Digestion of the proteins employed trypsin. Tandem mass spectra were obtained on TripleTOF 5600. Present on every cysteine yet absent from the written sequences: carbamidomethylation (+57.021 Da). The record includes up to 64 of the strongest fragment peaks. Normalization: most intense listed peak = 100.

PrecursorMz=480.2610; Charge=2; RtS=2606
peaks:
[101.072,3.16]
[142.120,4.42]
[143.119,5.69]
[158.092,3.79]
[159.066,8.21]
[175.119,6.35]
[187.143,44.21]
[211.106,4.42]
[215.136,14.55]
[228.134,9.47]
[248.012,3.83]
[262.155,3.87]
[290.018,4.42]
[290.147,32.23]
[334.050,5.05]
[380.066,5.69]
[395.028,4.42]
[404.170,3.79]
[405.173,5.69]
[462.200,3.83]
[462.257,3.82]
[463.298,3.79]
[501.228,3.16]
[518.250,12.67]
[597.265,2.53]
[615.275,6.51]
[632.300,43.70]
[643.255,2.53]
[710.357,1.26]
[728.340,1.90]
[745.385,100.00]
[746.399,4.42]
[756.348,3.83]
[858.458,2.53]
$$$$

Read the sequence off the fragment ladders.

Taking the precursor at m/z 480.2610 with its charge of 2+, we get a neutral mass of 958.507 Da.

y series | from C-terminus | start H2O + H+ (19.018):
y1 175.119: +156.101 = R
y2 290.147: +115.028 = D
y3 405.173: +115.026 = D
y4 518.250: +113.077 = L/I
y5 632.300: +114.050 = N
y6 745.385: +113.085 = L/I
y7 858.458: +113.073 = L/I
Last y ion to MH+: 101.06 = T

The peptide assignment is TIINLDDR, for which the calculated mass is 958.508 Da. The masses do not tell L from I, so that choice is not read from the ladders.

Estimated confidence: 99%
Assignments:
- 175.12: y1
- 290.15: y2
- 405.17: y3
- 518.25: y4
- 632.30: y5
- 745.39: y6
- 858.46: y7
- 215.14: b2
- 158.09: y1-NH3
- 501.23: y4-NH3
- 615.28: y5-NH3
- 187.14: a2
- 228.13: internal IN